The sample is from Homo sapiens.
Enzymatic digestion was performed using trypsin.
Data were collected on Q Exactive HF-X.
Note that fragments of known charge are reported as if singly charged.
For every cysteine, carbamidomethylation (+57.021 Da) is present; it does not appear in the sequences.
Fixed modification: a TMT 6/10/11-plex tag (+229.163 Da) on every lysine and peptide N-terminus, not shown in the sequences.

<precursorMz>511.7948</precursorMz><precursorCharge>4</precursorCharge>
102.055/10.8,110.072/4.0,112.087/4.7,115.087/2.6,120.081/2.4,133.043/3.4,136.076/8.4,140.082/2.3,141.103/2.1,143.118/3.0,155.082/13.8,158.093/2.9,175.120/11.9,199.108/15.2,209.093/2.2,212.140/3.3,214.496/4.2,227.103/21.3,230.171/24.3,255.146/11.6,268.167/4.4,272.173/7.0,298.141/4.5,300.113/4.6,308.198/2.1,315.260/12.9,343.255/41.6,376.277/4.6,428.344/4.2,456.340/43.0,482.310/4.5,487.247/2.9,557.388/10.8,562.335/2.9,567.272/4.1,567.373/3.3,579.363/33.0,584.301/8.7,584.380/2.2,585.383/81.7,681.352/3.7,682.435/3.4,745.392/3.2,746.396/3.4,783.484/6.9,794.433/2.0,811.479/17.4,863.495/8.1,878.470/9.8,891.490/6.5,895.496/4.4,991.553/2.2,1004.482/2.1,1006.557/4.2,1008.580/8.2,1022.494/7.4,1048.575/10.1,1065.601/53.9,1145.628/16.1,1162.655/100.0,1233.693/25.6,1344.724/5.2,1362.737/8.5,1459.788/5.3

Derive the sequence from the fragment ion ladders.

The precursor ion (m/z 511.7948, charge 4+) has a neutral mass of 2043.150 Da.

y series, reading in from the C-terminus, initial value water plus a proton (19.018):
y1 175.120: +156.102 = R
y2 272.173: +97.053 = P
y4 482.310: +210.137 = perhaps L/I + P (order unknown)
y5 579.363: +97.053 = P
y7 895.496: +316.133 = perhaps C(+57.02) + R (order unknown)
y8 1008.580: +113.084 = L/I
y9 1065.601: +57.021 = G
y10 1162.655: +97.054 = P
y11 1233.693: +71.038 = A
y12 1362.737: +129.044 = E
y13 1459.788: +97.051 = P
Last y -> MH+ (whole peptide): 584.37 = unidentified residues

From a start of one proton (1.007), the b ions read from the N-terminal end:
b1 343.255: +342.248 = L/I with the terminal +229.16
b2 456.340: +113.085 = L/I
b3 585.383: +129.043 = E
b4 682.435: +97.052 = P
b5 811.479: +129.044 = E

The steps fix LLEPEAPGL<316.133>P<210.137>PR, where a mass stands for residues that they leave open. L = Leu or Ile.

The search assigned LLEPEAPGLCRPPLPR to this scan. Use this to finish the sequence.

316.133: C(cam)R, 316.132 by calculation
210.137: PL, 210.137 by calculation
The peptide's calculated mass is 2043.150 Da.

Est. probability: 0.99
Identified fragments: 175.120 (y1), 272.173 (y2), 482.310 (y4), 579.363 (y5), 895.496 (y7), 1008.580 (y8), 1065.601 (y9), 1162.655 (y10), 1233.693 (y11), 1362.737 (y12), 1459.788 (y13), 343.255 (b1), 456.340 (b2), 585.383 (b3), 682.435 (b4), 811.479 (b5), 158.093 (y1-17), 255.146 (y2-17), 562.335 (y5-17), 878.470 (y7-17), 991.553 (y8-17), 1048.575 (y9-17), 1145.628 (y10-17), 1344.724 (y12-18), 567.373 (b3-18), 315.260 (a1), 428.344 (a2), 557.388 (a3), 783.484 (a5), 155.082 (int(PG)), 199.108 (int(EP-28)), 209.093 (int(EP-18)), 227.103 (int(EP)), 268.167 (int(PGL)), 298.141 (int(PEA)), 308.198 (int(PPL)), 487.247 (int(GLCR)), 584.301 (int(PGLCR)), 681.352 (int(PGLCRP)), 102.055 (imm E), 112.087 (imm R-17), 133.043 (imm C(cam)), 230.171 (intact tag)